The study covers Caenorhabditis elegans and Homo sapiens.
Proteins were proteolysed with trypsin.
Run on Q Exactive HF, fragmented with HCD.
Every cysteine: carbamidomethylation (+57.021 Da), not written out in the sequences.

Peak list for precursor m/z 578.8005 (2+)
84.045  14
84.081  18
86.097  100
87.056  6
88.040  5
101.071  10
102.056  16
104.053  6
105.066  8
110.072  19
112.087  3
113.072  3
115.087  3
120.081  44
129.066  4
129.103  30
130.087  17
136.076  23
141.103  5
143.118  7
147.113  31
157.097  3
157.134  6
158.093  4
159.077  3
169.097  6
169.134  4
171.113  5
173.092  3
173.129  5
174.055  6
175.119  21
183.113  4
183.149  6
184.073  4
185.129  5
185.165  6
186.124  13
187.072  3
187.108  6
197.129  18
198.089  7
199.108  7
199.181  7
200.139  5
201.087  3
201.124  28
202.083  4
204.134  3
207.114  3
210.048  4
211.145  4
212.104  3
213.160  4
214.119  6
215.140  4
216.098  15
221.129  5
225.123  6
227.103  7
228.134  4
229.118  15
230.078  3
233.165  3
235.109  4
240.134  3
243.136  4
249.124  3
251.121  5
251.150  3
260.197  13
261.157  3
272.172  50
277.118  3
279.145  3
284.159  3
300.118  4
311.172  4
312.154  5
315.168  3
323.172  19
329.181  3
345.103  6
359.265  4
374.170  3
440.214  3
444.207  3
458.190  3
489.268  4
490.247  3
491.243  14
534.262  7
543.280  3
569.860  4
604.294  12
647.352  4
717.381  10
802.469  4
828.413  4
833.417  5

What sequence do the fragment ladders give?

The precursor ion (m/z 578.8005, charge 2+) has a neutral mass of 1155.586 Da.

y ladder, read from the C-terminal end, beginning with water plus a proton (19.018):
y1 147.113: +128.095 = K
y2 260.197: +113.084 = L/I
y4 489.268: +229.071 = possibly D + N (order not shown)
y5 604.294: +115.026 = D
y6 717.381: +113.087 = L/I
Intact peptide (MH+) less the final y ion: 439.21 = a stretch of undetermined residues

b ions in order from the N-terminus, measured from a proton (1.007):
b 225.123: +224.116 = a stretch of undetermined residues
b 312.154: +87.031 = S
b 440.214: +128.060 = Q

These singly charged ions give only part of the sequence: <224.116>SQLD<229.071>LK. L = Leu or Ile.

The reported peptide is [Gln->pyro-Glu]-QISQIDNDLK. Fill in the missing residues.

[Gln->pyro-Glu]-QI weighs 224.116, for the gap of 224.116.
ND weighs 229.070, for the gap of 229.071.
The peptide's calculated mass is 1155.577 Da.

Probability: 0.90
Ions assigned: 84.045 a1; 84.081 Imm-K-NH3; 86.097 Imm-L/I; 87.056 Imm-N; 88.040 Imm-D; 101.071 Imm-Q; 129.103 y1-H2O; 130.087 y1-NH3; 147.113 y1; 197.129 a2; 207.114 b2-H2O; 225.123 b2; 260.197 y2; 284.159 a3; 311.172 internal ISQ-H2O; 312.154 b3; 329.181 internal ISQ; 345.103 internal DND; 440.214 b4; 444.207 internal SQID; 458.190 internal IDND; 489.268 y4; 604.294 y5; 717.381 y6; 828.413 y7-NH3